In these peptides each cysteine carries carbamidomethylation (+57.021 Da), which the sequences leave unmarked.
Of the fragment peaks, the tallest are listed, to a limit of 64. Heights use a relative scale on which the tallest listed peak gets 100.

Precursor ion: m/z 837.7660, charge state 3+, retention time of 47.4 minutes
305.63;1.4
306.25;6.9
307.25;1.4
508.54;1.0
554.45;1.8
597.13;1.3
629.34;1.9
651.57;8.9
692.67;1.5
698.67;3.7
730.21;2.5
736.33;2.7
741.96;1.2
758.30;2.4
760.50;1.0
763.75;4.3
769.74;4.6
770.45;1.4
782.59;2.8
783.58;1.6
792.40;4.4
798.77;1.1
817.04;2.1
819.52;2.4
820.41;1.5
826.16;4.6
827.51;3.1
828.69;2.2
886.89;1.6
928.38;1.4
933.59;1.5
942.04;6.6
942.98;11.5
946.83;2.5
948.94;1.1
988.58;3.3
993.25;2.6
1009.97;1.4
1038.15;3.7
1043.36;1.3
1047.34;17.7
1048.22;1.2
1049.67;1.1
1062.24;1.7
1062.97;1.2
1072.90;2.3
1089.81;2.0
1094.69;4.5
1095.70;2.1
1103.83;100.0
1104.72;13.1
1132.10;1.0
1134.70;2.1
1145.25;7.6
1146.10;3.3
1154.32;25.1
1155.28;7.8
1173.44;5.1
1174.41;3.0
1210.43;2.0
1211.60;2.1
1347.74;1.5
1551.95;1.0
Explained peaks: [(827.51, "y7"), (988.58, "y16 2+"), (1173.44, "b8"), (651.57, "b9 2+ +K"), (792.40, "b12 2+ +PGQ"), (942.04, "b15 2+ +TPT"), (1047.34, "b17 2+ +PL"), (1103.83, "b18 2+ +I"), (1154.32, "b19 2+ +T"), (1145.25, "b19-H2O 2+"), (1174.41, "b8 M+1")]
Candidates:
* YCLVWHQWKPGQTPTPLITW, high
Mods: only the fixed ones | Elemental formula: C121H171N29O28S | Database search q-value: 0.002 | Neutral mass: 2510.276 Da | Stretches of unproven order: Y1-V4, W5-W8, P10-Q12, P14-T15, P16-L17

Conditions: Enzyme used for proteolysis: trypsin. Spectrometer: LTQ Orbitrap. Low-resolution MS/MS; allow 0.5 m/z on fragment masses.